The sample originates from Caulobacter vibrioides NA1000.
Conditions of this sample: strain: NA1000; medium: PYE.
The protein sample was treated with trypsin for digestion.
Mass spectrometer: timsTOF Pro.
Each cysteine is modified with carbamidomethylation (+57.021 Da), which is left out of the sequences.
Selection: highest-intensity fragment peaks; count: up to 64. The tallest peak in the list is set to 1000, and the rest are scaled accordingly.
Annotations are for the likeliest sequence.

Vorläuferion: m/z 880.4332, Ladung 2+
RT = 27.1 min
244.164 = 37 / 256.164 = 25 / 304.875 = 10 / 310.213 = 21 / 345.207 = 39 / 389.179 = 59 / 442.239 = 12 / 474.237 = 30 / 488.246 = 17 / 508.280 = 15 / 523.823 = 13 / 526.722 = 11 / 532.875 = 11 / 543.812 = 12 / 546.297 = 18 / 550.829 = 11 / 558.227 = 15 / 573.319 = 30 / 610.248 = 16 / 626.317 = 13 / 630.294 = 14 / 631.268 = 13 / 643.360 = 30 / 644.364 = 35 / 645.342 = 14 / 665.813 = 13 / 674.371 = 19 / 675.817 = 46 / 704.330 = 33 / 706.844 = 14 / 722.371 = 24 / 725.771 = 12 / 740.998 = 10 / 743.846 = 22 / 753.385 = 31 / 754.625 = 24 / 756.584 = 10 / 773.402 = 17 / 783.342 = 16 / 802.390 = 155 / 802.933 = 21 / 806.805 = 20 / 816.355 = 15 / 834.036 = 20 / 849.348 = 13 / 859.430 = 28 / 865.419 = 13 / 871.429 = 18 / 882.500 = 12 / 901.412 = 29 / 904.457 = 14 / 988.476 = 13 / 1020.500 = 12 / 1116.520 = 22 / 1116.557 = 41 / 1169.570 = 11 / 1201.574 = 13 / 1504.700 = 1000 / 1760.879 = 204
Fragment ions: 1504.700 = y14; 802.390 = y15^2; 389.179 = int PGYA; 675.817 = y12^2; 345.207 = y3; 244.164 = y2; 704.330 = y13^2; 859.430 = y7; 256.164 = b3; 722.371 = y6; 1116.520 = y10; 743.846 = y14-18^2; 871.429 = parent-18^2; 988.476 = y8; 1201.574 = b12; 1020.500 = b11-18; 1169.570 = y11-18
Best hit: GVVPGYAGAEHYVDTPK (confidence 99%)
Chemical formula: C80H118N20O25; Calculated monoisotopic mass: 1758.8577 Da; Matched intensity: 63%; Bonds covered: 11 of 16; Species: Caulobacter vibrioides; Cleavage: one end was not made by the enzyme; Order not shown by the fragments: G1-V2, Y6-A7, G8-A9, V13-D14, P16-K17